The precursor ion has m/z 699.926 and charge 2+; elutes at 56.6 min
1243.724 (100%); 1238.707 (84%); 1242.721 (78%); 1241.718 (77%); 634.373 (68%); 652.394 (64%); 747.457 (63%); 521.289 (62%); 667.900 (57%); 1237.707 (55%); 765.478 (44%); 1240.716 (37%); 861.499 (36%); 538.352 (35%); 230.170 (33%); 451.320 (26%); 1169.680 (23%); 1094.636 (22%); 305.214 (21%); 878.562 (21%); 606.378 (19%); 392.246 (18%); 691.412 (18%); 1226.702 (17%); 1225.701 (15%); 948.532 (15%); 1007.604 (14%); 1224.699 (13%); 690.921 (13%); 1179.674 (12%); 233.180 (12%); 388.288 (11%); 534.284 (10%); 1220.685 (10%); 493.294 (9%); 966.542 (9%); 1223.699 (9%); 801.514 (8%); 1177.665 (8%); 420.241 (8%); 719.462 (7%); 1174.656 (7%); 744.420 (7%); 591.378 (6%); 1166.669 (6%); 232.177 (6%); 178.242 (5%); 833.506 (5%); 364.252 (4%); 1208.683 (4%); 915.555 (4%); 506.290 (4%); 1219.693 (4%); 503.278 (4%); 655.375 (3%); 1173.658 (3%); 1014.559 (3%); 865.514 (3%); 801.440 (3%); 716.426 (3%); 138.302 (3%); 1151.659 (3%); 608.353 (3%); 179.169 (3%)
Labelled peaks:
451.320  y1
538.352  y2
652.394  y3
765.478  y4
878.562  y5
1007.604  y6
392.246  b1
521.289  b2
634.373  b3
747.457  b4
861.499  b5
948.532  b6
503.278  b2-H2O
364.252  a1
493.294  a2
606.378  a3
719.462  a4
833.506  a5
690.921  precursor-H2O++
691.412  precursor-NH3++
305.214  cleaved tag
Ranked matches:
1) (tmtpro)-SEIINSK(tmtpro) (prob. 99%)
Molecular formula: C49[13C]14H109N11[15N]4O19 | Theoretical neutral mass: 1397.8375 Da | Matched intensity: 42% | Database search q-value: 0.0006 | Protein match: Transmembrane protein 43 (TMEM43, Q9BTV4) | Location: 153-159 | Organism: Homo sapiens | Observed mass: 1397.837 Da

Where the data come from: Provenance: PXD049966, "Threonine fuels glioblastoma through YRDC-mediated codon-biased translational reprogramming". Sample from Homo sapiens. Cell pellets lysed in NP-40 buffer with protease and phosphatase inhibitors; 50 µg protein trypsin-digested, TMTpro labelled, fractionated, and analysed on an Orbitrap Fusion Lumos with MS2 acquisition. Sample conditions: strain: GSC456; material: glioblastoma stem cells; health: glioblastoma; fraction: 04. Proteins were cut into peptides with trypsin. The instrument was Orbitrap Fusion Lumos, and the fragmentation method was HCD.